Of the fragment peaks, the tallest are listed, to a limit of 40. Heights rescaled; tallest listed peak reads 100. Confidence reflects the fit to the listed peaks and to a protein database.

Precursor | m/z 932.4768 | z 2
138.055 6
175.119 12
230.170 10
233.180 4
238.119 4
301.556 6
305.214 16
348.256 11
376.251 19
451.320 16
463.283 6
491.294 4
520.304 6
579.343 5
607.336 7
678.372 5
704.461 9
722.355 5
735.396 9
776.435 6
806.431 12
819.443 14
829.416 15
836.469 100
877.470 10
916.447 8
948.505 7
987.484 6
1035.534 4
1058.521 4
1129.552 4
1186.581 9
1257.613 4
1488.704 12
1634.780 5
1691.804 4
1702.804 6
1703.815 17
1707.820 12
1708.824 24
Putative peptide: [TMTpro]-ASGSAGAAASPSAAAAGER
Probability correct: 99%
Could also be: none found
Mods: a TMTpro tag on the N-terminus; Elemental formula: C69[13C]7H127N23[15N]2O29; Calculated monoisotopic mass: 1862.9407 Da; Cleavages seen: 11 of 18; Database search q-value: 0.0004; Protein: Stromal interaction molecule 2 (Stim2, A0A8I6A6S4); Precursor neutral mass: 1862.939 Da; Residues whose order the peaks leave open: P11-E18
Matched peaks:
y1: 175.12
y9: 829.42
y10: 916.45
y11: 987.48
y12: 1058.52
y13: 1129.55
y14: 1186.58
y15: 1257.61
y18: 1488.70
b1: 376.25
b2: 463.28
b3: 520.30
b4: 607.34
b5: 678.37
b6: 735.40
b7: 806.43
b8: 877.47
b9: 948.51
b10: 1035.53
a1: 348.26
a4: 579.34
tag ion: 305.21

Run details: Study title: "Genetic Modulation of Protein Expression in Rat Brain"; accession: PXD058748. Sample origin: Rattus norvegicus. Digestion protease: trypsin. How were the spectra acquired? On Orbitrap Fusion, using HCD.